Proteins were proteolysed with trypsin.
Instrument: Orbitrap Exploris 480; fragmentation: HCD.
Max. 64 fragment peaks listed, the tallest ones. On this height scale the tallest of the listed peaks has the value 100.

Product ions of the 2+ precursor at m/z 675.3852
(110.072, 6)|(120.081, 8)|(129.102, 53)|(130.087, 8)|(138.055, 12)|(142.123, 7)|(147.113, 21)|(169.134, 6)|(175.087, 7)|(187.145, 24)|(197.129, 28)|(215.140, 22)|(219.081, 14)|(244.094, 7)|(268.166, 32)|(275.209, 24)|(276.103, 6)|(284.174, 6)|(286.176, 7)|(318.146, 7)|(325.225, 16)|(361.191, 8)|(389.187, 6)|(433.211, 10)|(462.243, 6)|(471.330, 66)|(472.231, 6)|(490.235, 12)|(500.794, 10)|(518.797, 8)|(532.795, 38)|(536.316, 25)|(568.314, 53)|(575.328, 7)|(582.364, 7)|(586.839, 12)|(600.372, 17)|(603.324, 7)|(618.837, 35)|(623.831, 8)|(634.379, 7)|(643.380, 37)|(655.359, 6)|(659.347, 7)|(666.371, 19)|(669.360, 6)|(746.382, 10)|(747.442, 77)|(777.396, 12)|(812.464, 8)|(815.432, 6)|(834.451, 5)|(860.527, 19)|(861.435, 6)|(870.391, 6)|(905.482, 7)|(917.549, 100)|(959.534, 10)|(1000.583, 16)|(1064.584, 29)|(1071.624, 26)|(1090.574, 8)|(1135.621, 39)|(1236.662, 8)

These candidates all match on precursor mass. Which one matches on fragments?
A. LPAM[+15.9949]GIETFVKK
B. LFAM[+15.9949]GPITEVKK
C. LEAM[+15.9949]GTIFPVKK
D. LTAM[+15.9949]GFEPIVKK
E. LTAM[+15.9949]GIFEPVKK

E: LTAM[+15.9949]GIFEPVKK. Matched fragment ions of the b and y series: 4 for A, 5 for B, 6 for C, 14 for D and 18 for E.

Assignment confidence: 99%
Peak labels: 120.081 = imm. F | 129.102 = y_1-18 | 130.087 = y_1-17 | 147.113 = y_1 | 187.145 = a_2 | 197.129 = b_2-18 | 215.140 = b_2 | 219.081 = internal AM[+15.9949] | 268.166 = b_3-18 | 275.209 = y_2 | 276.103 = internal AM[+15.9949]G | 286.176 = b_3 | 318.146 = internal M[+15.9949]GI | 325.225 = internal PVK | 389.187 = internal AM[+15.9949]GI | 433.211 = b_4 | 462.243 = a_5 | 471.330 = y_4 | 490.235 = b_5 | 500.794 = y_9-64^2+ | 532.795 = y_9^2+ | 536.316 = y_10-64^2+ | 568.314 = y_10^2+ | 575.328 = a_6 | 582.364 = y_5-18 | 586.839 = y_11-64^2+ | 600.372 = y_5 | 603.324 = b_6 | 618.837 = y_11^2+ | 643.380 = prec-64^2+ | 666.371 = prec-18^2+ | 747.442 = y_6 | 815.432 = b_8-64 | 860.527 = y_7 | 917.549 = y_8 | 1000.583 = y_9-64 | 1064.584 = y_9 | 1071.624 = y_10-64 | 1135.621 = y_10 | 1236.662 = y_11